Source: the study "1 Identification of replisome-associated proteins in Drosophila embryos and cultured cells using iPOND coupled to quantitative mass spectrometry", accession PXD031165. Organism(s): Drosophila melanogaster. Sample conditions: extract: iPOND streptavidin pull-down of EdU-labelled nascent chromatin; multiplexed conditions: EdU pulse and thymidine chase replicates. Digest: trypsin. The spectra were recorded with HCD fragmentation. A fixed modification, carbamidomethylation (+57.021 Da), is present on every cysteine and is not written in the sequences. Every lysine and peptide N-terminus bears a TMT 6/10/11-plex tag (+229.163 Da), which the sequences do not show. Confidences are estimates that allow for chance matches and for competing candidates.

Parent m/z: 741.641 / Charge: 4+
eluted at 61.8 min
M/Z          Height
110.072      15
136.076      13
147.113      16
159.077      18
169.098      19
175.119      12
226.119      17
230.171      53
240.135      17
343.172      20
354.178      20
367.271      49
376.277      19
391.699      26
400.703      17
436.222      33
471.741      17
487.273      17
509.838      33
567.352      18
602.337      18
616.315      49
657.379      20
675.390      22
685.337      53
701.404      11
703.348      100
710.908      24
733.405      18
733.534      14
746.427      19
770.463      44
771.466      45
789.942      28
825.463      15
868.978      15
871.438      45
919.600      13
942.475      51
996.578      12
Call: DAAESPAAVDASASAATDDVADKK
P(correct): 99%
Next best: -
Mods: only the fixed ones
Formula: C116[13C]12H210N29[15N]3O47
Calculated monoisotopic mass: 2962.5340 Da
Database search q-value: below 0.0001
Organism: Drosophila melanogaster
Annotated peaks: y_1+ = 376.277, y_2+ = 733.534, y_2++ = 367.271, y_4+ = 919.600, y_5++ = 509.838, y_6++ = 567.352, y_8++ = 675.390, y_9++ = 710.908, y_10++ = 746.427, y_11++ = 789.942, y_12++ = 825.463, y_13++ = 868.978, b_3+ = 487.273, b_4+ = 616.315, b_5+ = 703.348, b_7+ = 871.438, b_8+ = 942.475, b_5-H2O+ = 685.337, int AS = 159.077, int PA = 169.098, int PAA = 240.135, cleaved tag = 230.171